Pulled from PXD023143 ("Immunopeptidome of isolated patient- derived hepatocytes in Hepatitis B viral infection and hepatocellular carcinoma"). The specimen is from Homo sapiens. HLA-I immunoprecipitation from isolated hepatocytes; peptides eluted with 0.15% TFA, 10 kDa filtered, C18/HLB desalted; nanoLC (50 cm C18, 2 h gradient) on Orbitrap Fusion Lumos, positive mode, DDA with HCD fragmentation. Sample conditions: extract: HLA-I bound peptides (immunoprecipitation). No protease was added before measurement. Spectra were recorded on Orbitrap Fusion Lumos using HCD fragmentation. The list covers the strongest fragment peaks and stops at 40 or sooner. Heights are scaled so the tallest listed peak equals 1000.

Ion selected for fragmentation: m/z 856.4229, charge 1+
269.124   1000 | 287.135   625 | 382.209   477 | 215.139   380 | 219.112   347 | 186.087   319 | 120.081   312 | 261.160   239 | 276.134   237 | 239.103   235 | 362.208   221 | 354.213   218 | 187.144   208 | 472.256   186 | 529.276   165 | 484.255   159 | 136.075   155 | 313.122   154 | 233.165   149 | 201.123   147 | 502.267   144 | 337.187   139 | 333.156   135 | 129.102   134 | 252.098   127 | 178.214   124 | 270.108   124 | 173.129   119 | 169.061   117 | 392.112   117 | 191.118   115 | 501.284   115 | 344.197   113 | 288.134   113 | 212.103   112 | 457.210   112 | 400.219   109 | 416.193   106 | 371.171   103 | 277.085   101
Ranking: {"GQTLFAGY": "98%"}
Modifications: none; Backbone bonds with an ion: 4 of 7; From protein: Small ribosomal subunit protein RACK1 (RACK1, P63244); Order not shown by the fragments: G1-Q2, F5-A6, G7-Y8
Assigned peaks: 120.081 (Imm-F); 136.075 (Imm-Y); 186.087 (b2); 239.103 (y2); 276.134 (int FAG); 287.135 (b3); 344.197 (int TLF-H2O); 362.208 (int TLF); 382.209 (b4-H2O); 400.219 (b4); 457.210 (y4); 529.276 (b5-H2O)